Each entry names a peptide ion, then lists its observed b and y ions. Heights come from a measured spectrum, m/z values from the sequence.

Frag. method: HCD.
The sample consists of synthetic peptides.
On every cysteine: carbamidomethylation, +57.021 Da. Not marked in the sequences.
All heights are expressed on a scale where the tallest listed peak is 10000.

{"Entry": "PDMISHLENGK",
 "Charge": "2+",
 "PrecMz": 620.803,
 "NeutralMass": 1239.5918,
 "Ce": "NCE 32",
 "mzs": [147.11, 204.13, 213.09, 318.18, 344.13, 392.70, 447.22, 449.24, 457.21, 514.76, 560.30, 572.28, 681.30, 697.36, 784.39, 794.39, 897.48, 923.43, 1028.52, 1037.47, 1094.49, 1143.55],
 "intensities": [2113, 1831, 10000, 2253, 7466, 563, 2253, 282, 845, 2113, 2253, 1549, 1127, 3662, 9858, 845, 3521, 845, 3240, 704, 282, 2676],
 "annotation": ["y1+", "y2+", "b2+", "y3+", "b3+", "y7++", "y4+", "y8++", "b4+", "y9++", "y5+", "y10++", "b6+", "y6+", "y7+", "b7+", "y8+", "b8+", "y9+", "b9+", "b10+", "y10+"]}

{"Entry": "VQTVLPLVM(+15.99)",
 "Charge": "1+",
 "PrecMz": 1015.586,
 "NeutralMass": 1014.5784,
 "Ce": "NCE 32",
 "mzs": [166.05, 228.13, 265.12, 329.18, 378.21, 428.25, 475.26, 541.33, 588.34, 638.39, 751.47],
 "intensities": [700, 1200, 3301, 1700, 400, 800, 10000, 400, 1500, 300, 200],
 "annotation": ["y1+", "b2+", "y2+", "b3+", "y3+", "b4+", "y4+", "b5+", "y5+", "b6+", "b7+"]}

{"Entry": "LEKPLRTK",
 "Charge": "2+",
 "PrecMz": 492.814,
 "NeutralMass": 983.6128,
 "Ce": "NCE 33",
 "mzs": [147.11, 243.13, 307.70, 371.75, 404.26, 436.27, 468.28, 517.35, 614.40, 742.49, 871.54],
 "intensities": [400, 600, 500, 1300, 200, 300, 100, 300, 10000, 2200, 700],
 "annotation": ["y1+", "b2+", "y5++", "y6++", "y3+", "y7++", "b4+", "y4+", "y5+", "y6+", "y7+"]}

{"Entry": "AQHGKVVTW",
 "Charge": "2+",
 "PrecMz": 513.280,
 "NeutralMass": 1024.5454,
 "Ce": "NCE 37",
 "mzs": [200.10, 205.10, 306.14, 311.18, 337.16, 345.20, 360.71, 394.18, 413.73, 504.28, 522.28, 621.35, 689.40, 720.42, 821.46, 826.46],
 "intensities": [2600, 10000, 8198, 500, 3601, 100, 300, 1500, 2600, 300, 2300, 3301, 1300, 2200, 700, 2000],
 "annotation": ["b2+", "y1+", "y2+", "b6++", "b3+", "y6++", "b7++", "b4+", "y7++", "y4+", "b5+", "b6+", "y6+", "b7+", "b8+", "y7+"]}

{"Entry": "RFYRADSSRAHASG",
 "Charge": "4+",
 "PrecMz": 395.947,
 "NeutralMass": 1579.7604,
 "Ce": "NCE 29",
 "mzs": [163.07, 312.17, 380.53, 404.21, 405.21, 449.89, 467.24, 473.57, 502.58, 598.31, 605.81, 674.34],
 "intensities": [1600, 200, 800, 500, 1500, 10000, 200, 2100, 400, 100, 300, 200],
 "annotation": ["y2+", "b4++", "b9+++", "b10+++", "b6++", "b11+++", "b3+", "b12+++", "b13+++", "y6+", "b10++", "b11++"]}

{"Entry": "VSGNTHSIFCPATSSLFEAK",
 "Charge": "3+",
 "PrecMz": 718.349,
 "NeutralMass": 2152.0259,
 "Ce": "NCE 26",
 "mzs": [147.11, 187.11, 218.15, 347.19, 472.24, 494.26, 525.78, 552.25, 596.28, 600.78, 605.79, 607.34, 636.30, 679.33, 683.31, 686.82, 694.38, 779.38, 781.41, 796.39, 882.46, 943.46, 953.49, 983.97, 1027.49, 1050.55, 1103.49, 1210.58, 1271.58, 1357.65],
 "intensities": [200, 600, 700, 200, 500, 900, 5601, 1801, 400, 400, 2100, 400, 800, 200, 700, 600, 1300, 200, 3501, 1700, 7300, 3999, 2000, 1300, 1801, 10000, 5000, 800, 200, 400],
 "annotation": ["y1+", "b2+", "y2+", "y3+", "b9++", "y4+", "y10++", "b10++", "b6+", "b11++", "y11++", "y5+", "b12++", "y12++", "b7+", "b13++", "y6+", "y14++", "y7+", "b8+", "y8+", "b9+", "y9+", "y18++", "y19++", "y10+", "b10+", "y11+", "b12+", "y12+"]}

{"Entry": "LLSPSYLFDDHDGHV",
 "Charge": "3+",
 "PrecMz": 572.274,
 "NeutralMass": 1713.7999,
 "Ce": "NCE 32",
 "mzs": [118.09, 227.18, 255.15, 282.63, 312.17, 314.21, 340.14, 397.66, 427.19, 471.19, 527.73, 564.25, 609.26, 652.78, 679.28, 701.31, 702.33, 744.82, 794.31, 941.37, 1054.46, 1217.52, 1304.55],
 "intensities": [1801, 10000, 1300, 600, 2100, 1801, 1400, 600, 1801, 2200, 3101, 2800, 2300, 4500, 2700, 8599, 1000, 5601, 4500, 10000, 5498, 2200, 2300],
 "annotation": ["y1+", "b2+", "y2+", "y5++", "y3+", "b3+", "y6++", "y7++", "y4+", "y8++", "y9++", "y5+", "y10++", "y11++", "y6+", "y12++", "b12++", "y13++", "y7+", "y8+", "y9+", "y10+", "y11+"]}

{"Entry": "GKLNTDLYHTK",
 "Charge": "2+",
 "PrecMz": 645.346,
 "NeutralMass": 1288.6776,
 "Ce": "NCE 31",
 "mzs": [147.11, 186.12, 248.16, 299.21, 385.22, 413.25, 496.25, 514.30, 521.77, 548.28, 552.79, 572.29, 616.84, 629.33, 661.37, 742.41, 776.39, 877.44, 905.47, 991.48, 1042.53, 1104.57, 1143.58],
 "intensities": [1200, 10000, 3701, 4199, 4299, 700, 300, 300, 1300, 2300, 1100, 1300, 1400, 900, 2500, 400, 2400, 3999, 1600, 8799, 1801, 8799, 400],
 "annotation": ["y1+", "b2+", "y2+", "b3+", "y3+", "b4+", "y8++", "b5+", "b9++", "y4+", "y9++", "b10++", "y10++", "b6+", "y5+", "b7+", "y6+", "y7+", "b8+", "y8+", "b9+", "y9+", "b10+"]}

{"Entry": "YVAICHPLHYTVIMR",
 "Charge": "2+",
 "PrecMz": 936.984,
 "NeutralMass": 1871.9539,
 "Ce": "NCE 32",
 "mzs": [175.12, 263.14, 306.16, 334.18, 447.26, 460.24, 518.31, 565.31, 607.29, 619.36, 633.84, 713.86, 727.87, 744.35, 770.40, 782.42, 805.92, 855.45, 919.48, 954.49, 1032.57, 1091.55, 1129.62, 1254.61, 1266.68, 1426.71, 1539.79, 1610.83],
 "intensities": [900, 2500, 300, 3301, 600, 300, 300, 600, 400, 700, 800, 1000, 100, 1200, 1000, 1100, 1700, 300, 1700, 300, 800, 300, 10000, 100, 1899, 2400, 300, 500],
 "annotation": ["y1+", "b2+", "y2+", "b3+", "b4+", "y7++", "y4+", "y9++", "b5+", "y5+", "y10++", "y11++", "b12++", "b6+", "y12++", "y6+", "y13++", "y14++", "y7+", "b8+", "y8+", "b9+", "y9+", "b10+", "y10+", "y11+", "y12+", "y13+"]}

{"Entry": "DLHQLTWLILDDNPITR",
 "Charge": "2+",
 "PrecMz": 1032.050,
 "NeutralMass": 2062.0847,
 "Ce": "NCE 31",
 "mzs": [175.12, 229.12, 276.17, 366.18, 486.30, 494.24, 600.35, 607.32, 708.37, 715.37, 830.40, 894.45, 917.99, 943.48, 974.54, 1007.53, 1056.57, 1120.61, 1169.65, 1233.70, 1348.73, 1355.73, 1456.78, 1569.86, 1697.92],
 "intensities": [1200, 200, 700, 9800, 2100, 10000, 7100, 5698, 3301, 3799, 3201, 1500, 2100, 6499, 100, 2400, 6099, 1400, 5200, 200, 200, 4900, 6201, 3301, 1500],
 "annotation": ["y1+", "b2+", "y2+", "b3+", "y4+", "b4+", "y5+", "b5+", "b6+", "y6+", "y7+", "b7+", "y15++", "y8+", "y16++", "b8+", "y9+", "b9+", "y10+", "b10+", "b11+", "y11+", "y12+", "y13+", "y14+"]}

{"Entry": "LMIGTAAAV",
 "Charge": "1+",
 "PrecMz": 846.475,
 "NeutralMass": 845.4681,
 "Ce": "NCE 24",
 "mzs": [245.13, 432.25, 489.27, 516.29, 587.32, 602.35, 658.36, 729.40],
 "intensities": [600, 900, 2200, 1700, 5298, 4299, 10000, 9902],
 "annotation": ["b2+", "y5+", "y6+", "b5+", "b6+", "y7+", "b7+", "b8+"]}

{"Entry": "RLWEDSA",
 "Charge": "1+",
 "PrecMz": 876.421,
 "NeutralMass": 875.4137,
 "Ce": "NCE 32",
 "mzs": [270.19, 456.27, 585.31, 700.34, 787.37],
 "intensities": [500, 200, 2100, 10000, 600],
 "annotation": ["b2+", "b3+", "b4+", "b5+", "b6+"]}

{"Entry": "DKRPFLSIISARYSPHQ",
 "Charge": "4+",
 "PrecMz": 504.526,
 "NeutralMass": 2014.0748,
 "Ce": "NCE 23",
 "mzs": [147.08, 244.13, 322.68, 379.22, 391.21, 420.22, 422.74, 473.23, 479.28, 529.77, 545.64, 586.31, 591.32, 623.68, 629.83, 634.02, 686.37, 757.44, 817.95],
 "intensities": [9229, 1154, 385, 5386, 385, 769, 1154, 3076, 2693, 8848, 1538, 3845, 5771, 10000, 8462, 769, 769, 769, 769],
 "annotation": ["y1+", "b2+", "b5++", "b6++", "y10+++", "y11+++", "b7++", "y8++", "b8++", "y9++", "b14+++", "y10++", "y15+++", "b16+++", "y11++", "y16+++", "y12++", "b6+", "b14++"]}